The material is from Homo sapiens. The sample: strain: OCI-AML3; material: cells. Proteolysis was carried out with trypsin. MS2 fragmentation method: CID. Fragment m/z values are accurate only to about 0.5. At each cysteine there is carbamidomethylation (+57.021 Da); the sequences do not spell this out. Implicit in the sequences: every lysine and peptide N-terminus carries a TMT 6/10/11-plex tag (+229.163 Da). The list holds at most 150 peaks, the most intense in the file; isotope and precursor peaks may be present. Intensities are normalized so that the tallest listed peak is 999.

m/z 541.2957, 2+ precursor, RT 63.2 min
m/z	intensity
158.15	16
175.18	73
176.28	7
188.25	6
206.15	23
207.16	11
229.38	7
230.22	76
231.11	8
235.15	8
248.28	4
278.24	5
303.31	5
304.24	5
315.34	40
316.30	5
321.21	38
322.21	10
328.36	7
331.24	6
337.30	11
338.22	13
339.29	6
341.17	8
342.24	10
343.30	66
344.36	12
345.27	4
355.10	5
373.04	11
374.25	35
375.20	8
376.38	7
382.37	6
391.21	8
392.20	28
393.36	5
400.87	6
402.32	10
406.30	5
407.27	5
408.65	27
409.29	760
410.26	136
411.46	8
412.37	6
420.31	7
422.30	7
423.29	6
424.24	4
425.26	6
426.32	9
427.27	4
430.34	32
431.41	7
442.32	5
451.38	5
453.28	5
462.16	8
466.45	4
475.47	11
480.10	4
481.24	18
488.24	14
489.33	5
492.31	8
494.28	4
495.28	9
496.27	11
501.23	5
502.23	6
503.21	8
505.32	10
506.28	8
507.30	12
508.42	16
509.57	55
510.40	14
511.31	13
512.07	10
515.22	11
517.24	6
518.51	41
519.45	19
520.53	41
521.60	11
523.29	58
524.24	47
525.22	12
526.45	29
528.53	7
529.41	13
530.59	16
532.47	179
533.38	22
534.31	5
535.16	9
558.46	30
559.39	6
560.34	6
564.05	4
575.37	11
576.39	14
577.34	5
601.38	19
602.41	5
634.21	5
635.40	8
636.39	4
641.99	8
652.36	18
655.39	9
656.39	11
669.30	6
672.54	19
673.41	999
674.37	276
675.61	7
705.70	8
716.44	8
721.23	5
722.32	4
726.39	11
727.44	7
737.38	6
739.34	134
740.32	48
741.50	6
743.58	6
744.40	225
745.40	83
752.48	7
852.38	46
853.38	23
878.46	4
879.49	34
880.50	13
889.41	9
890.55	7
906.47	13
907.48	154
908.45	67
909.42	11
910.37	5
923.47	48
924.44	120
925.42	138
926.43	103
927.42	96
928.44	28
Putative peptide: LSQDAYR
Confidence in the match: very strong, 99%
Other candidates: -
Molecular formula: C44[13C]4H77N12[15N]O15; Intensity explained: 63%; Bond coverage: 6 of 6; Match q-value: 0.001; Precursor neutral mass: 1080.577 Da; Order not shown by the fragments: none
Peak annotations:
175.18 → y1
409.29 → y3
739.34 → y6
343.30 → b1
430.34 → b2
558.46 → b3
673.41 → b4
744.40 → b5
907.48 → b6
321.21 → y2-NH3
392.20 → y3-NH3
315.34 → a1
879.49 → a6
532.47 → prec-H2O++
393.36 → y3-NH3 iso1
410.26 → y3 iso1
431.41 → b2 iso1
559.39 → b3 iso1
674.37 → b4 iso1
740.32 → y6 iso1
745.40 → b5 iso1
908.45 → b6 iso1